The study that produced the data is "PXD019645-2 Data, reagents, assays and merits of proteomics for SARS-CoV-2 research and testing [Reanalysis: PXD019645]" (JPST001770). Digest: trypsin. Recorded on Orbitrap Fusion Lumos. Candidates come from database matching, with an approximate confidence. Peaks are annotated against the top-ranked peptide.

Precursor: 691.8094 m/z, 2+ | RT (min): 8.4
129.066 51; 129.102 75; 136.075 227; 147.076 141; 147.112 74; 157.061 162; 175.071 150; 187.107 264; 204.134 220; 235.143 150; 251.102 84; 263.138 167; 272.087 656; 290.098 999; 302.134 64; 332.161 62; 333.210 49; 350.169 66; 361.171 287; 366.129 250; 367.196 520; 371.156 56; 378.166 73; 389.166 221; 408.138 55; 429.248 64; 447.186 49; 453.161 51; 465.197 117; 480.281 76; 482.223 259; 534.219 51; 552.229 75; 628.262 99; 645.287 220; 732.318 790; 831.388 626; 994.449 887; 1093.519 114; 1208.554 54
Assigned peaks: {"y_1 +K": 147.112, "y_2 +G": 204.134, "y_3 +Y": 367.196, "y_4 +D": 482.223, "y_5 +Y": 645.287, "y_6 +S": 732.318, "y_7 +V": 831.388, "y_8 +Y": 994.449, "y_9 +V": 1093.519, "y_10 +D": 1208.554, "b_2 +SS": 175.071, "b_3 +D": 290.098, "b_4 +V": 389.166, "b_5 +Y": 552.229, "y_1-H2O": 129.102, "y_2-NH3": 187.107, "y_3-NH3": 350.169, "y_4-NH3": 465.197, "y_5-NH3": 628.262, "b_2-H2O": 157.061, "b_3-H2O": 272.087, "b_4-H2O": 371.156, "b_5-H2O": 534.219, "a_2": 147.076, "a_4": 361.171, "int VY-CO": 235.143, "int SY": 251.102, "int VY": 263.138, "int SDV": 302.134, "int SYD": 366.129, "int DVY": 378.166, "imm(Y)": 136.075}
Top hit: SSDVYVSYDYGK
Confidence in the match: near certain
Next best: none close
Molecular formula: C62H87N13O23
Calculated mass: 1381.6038 Da
Backbone bonds with an ion: 10 of 11
Order not shown by the fragments: none